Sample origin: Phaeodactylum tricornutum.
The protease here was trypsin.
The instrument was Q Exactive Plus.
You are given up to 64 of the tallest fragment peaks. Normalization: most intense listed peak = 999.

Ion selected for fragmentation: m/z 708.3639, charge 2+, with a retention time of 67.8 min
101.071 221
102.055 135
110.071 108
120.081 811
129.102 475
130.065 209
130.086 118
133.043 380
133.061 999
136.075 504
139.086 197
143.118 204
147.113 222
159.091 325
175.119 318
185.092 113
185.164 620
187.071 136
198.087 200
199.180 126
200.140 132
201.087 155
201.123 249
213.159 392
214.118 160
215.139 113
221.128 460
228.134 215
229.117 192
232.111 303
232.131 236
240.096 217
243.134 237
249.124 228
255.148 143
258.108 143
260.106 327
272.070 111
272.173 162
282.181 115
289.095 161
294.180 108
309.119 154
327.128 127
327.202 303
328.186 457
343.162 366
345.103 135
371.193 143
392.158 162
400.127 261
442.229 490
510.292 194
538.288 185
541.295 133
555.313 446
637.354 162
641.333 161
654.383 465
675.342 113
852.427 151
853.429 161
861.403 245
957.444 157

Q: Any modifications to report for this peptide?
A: Yes. Modification list: carbamidomethylation on C10.

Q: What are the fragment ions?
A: 101.071 (immonium Q), 102.055 (immonium E), 133.043 (immonium C(cam)), 133.061 (y1), 185.164 (a2), 213.159 (b2), 214.118 (y2-H2O), 232.131 (y2), 327.202 (internal LNV), 328.186 (b3), 343.162 (internal DLN), 371.193 (internal IEQ), 392.158 (y3), 442.229 (internal VDLN), 538.288 (b5-NH3), 555.313 (b5), 637.354 (b6-NH3), 654.383 (b6), 861.403 (y7), 957.444 (y8-H2O)

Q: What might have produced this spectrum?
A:
1) LVDLNVIEQC[+57.0215]VN, probability 0.99

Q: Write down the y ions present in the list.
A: y1, y2, y3 and y7.

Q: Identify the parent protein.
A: Carbonic anhydrase (CA, Q945G8), residues 203 to 214 (shared; other genes: 1).